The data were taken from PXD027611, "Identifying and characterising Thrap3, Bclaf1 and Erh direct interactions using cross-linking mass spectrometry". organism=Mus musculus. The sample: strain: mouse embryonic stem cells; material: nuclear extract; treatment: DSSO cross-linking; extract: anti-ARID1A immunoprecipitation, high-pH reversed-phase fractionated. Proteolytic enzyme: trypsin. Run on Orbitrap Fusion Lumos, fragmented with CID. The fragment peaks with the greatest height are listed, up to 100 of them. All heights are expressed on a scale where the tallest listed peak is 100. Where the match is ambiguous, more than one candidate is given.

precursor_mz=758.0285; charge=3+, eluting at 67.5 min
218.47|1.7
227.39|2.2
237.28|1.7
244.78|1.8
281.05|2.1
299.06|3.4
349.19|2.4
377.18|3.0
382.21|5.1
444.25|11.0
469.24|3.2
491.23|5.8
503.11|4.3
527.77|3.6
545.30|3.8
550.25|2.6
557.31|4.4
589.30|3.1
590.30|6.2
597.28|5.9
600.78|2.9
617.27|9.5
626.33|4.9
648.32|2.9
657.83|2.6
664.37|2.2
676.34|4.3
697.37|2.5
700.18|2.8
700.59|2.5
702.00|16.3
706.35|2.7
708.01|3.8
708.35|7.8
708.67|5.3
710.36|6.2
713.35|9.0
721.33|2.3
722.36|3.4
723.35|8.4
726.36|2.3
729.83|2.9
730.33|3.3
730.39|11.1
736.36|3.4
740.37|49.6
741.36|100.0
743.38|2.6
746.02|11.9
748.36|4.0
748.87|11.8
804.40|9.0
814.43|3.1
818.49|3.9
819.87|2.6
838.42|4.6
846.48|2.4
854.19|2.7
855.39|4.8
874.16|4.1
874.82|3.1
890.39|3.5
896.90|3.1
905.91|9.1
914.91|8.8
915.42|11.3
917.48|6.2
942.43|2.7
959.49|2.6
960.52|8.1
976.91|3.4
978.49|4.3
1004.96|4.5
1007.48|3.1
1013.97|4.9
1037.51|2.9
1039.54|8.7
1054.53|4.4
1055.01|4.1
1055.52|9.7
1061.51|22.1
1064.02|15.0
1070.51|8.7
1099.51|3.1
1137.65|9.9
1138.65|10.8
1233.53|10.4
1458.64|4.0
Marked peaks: y4 at 444.25, y5 at 545.30, y8 at 814.43, y10 at 1039.54, b11 at 890.39, b16 at 1233.53, b18 at 1458.64
Top candidate: FGAMGGGGPSAAGGGTPQPTATPTLN (prob. 0.60)
Observed mass: 2271.064 Da